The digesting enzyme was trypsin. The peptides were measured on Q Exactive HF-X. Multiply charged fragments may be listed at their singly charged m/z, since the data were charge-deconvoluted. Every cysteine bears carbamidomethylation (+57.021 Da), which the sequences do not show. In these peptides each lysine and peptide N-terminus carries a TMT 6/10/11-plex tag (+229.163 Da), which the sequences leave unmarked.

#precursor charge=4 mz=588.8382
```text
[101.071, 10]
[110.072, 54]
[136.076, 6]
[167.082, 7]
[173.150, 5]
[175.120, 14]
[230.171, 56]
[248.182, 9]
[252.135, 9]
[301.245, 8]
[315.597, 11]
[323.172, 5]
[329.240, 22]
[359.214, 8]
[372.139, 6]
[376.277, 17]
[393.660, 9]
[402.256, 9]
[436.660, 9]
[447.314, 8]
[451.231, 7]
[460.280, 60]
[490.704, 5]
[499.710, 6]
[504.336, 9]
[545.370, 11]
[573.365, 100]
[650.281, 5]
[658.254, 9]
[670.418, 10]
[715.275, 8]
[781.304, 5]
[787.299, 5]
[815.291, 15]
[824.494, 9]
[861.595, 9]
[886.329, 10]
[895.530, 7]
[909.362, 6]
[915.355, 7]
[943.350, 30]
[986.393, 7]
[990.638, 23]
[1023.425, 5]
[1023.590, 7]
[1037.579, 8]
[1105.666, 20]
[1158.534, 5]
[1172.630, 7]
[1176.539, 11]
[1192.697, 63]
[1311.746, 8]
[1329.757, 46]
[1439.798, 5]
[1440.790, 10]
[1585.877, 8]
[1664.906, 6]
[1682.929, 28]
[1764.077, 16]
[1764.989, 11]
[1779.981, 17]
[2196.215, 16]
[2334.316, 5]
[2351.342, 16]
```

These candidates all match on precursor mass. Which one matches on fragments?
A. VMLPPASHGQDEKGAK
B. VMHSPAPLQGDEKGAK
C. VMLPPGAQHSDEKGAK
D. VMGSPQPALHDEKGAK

C, i.e. VMLPPGAQHSDEKGAK.

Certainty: 99%
Peaks accounted for:
mz,ion
573.365,b3
1192.697,y7
460.280,b2
230.171,tag ion
110.072,imm(H)
1329.757,y8
1682.929,y12
990.638,y5
329.240,b1
1105.666,y6
376.277,y1
1779.981,y13
545.370,a3
670.418,b4
1440.790,y9-NH3
101.071,imm(Q)
824.494,b6
504.336,y3
252.135,PPG internal
861.595,y4
1585.877,y11
447.314,y2
301.245,a1
1311.746,y8-H2O
451.231,PPGAQ internal
1023.590,b8
895.530,b7
1664.906,y12-H2O
1439.798,y9-H2O
323.172,PPGA internal